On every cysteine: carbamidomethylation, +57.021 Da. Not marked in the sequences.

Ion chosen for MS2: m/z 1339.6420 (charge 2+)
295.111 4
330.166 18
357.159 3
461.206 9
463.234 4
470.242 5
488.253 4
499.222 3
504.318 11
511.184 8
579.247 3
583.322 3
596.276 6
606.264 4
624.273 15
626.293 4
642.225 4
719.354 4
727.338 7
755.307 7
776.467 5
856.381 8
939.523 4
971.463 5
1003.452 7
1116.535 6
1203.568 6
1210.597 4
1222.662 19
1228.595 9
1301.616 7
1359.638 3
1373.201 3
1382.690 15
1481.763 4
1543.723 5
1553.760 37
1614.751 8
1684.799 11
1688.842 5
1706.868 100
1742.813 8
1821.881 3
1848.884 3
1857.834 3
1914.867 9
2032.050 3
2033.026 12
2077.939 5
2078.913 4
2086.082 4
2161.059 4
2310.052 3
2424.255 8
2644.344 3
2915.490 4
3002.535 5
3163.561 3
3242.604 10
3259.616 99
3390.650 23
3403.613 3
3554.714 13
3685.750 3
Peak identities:
463.234	y4
626.293	y5
727.338	y6
856.381	y7
1003.452	y8
1116.535	y9
1301.616	y11
1543.723	y13
1614.751	y14
1742.813	y16
1857.834	y17
1914.867	y18
2077.939	y19
488.253	b4
470.242	b4-H2O
583.322	b5-H2O
1359.638	b13-H2O
Proposed sequence: ICLTLYGDGAANQGQLFETYNMAK
Confidence in the match: fairly high
Other contenders: nothing close
Modified residues: only the fixed ones
Monoisotopic mass: 2677.2516 Da
Error: +6.7 ppm
Explained intensity: 15%
Backbone bonds with an ion: 14 of 23
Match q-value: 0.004

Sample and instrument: The sample comes from Nematostella vectensis. The proteins underwent trypsin digestion. Spectra were acquired on Q Exactive. The software merged each recognised isotope cluster into one peak at charge 1.